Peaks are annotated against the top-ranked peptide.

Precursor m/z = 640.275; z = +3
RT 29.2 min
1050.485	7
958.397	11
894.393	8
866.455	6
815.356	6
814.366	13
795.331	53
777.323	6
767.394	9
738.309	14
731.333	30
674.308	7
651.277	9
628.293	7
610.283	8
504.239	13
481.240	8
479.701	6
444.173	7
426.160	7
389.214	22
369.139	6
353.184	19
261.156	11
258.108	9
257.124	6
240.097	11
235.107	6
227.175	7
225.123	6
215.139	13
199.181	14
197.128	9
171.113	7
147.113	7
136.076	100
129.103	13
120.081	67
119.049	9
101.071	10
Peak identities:
101.071  imm Q
120.081  imm F
129.103  y1-H2O
136.076  imm Y
147.113  y1
215.139  a2
225.123  b2-H2O
240.097  internal-QE-H2O
257.124  internal-QQ
258.108  internal-QE
261.156  y2
353.184  b3-H2O
389.214  y4
444.173  internal-QEAD
479.701  y9++
481.240  b4-H2O
504.239  y5
610.283  b5-H2O
628.293  b5
651.277  y6
674.308  y7-CH4SO
731.333  y8-CH4SO
738.309  y7
777.323  y8-H2O
795.331  y8
814.366  b7
894.393  y9-CH4SO
958.397  y9
Sequence: ELQQEADFYGSM(+15.99)DGANK 0.99
Elemental formula: C80H119N21O32S; Calculated monoisotopic mass: 1917.8051 Da; Backbone bonds with an ion: 10 of 16; From protein: Flagellar biosynthesis protein FlhA (flhA, Q18CZ8); Species: Clostridioides difficile

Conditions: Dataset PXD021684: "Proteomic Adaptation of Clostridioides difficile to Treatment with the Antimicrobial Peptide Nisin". The sample was prepared from Clostridioides difficile 630. The sample: strain: 630Δerm; genotype: wild type; material: cells; medium: brain heart infusion; treatment: none (control, before nisin); time: 0 min; extract: membrane fraction; method: Q Exactive, top10 DDA. The enzyme used for digestion was trypsin. The method of fragmentation was HCD.